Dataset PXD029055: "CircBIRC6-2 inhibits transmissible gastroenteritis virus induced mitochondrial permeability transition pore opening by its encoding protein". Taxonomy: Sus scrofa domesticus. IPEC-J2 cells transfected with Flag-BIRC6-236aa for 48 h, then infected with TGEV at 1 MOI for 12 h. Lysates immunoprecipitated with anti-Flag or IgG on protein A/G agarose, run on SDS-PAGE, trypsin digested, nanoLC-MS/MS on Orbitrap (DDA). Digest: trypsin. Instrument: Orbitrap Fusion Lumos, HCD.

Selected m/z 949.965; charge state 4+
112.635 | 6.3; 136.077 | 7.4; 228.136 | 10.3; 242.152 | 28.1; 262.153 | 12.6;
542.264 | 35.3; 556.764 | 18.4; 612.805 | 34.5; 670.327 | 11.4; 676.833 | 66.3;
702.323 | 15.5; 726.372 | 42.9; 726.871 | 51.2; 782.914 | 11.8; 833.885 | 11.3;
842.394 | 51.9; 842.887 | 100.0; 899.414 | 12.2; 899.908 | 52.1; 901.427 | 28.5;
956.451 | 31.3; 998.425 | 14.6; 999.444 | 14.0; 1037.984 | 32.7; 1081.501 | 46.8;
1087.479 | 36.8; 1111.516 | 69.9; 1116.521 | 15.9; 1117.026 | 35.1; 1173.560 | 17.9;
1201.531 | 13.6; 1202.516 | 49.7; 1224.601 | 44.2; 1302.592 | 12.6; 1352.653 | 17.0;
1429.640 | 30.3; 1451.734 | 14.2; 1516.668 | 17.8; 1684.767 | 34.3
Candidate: LEEEHVTC(+57.02)LLQVLASYINPASGAVN(+0.98)GEAQSSHESR
Estimated probability: 0.95
Close rivals: none
PTMs: carbamidomethylation on C8 and deamidation on N25
Molecular formula: C160H254N46O59S
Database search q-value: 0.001
Explained peaks: immonium Y 136.077, internal QV 228.136, internal LQ 242.152, y2 262.153, b10²⁺ 612.805, b11²⁺ 676.833, y6 702.323, b12²⁺ 726.372, b12²⁺ M+1 726.871, b13²⁺ 782.914, y17-H2O²⁺ 833.885, y17²⁺ 842.887, y18²⁺ 899.908, y8 901.427, y19²⁺ 956.451, b8 998.425, y20²⁺ 1037.984, y21²⁺ 1081.501, y10 1087.479, b9 1111.516, y22²⁺ 1117.026, y23²⁺ 1173.560, y11 1202.516, b10 1224.601, b11 1352.653, y14 1429.640, b12 1451.734, y15 1516.668, y17 1684.767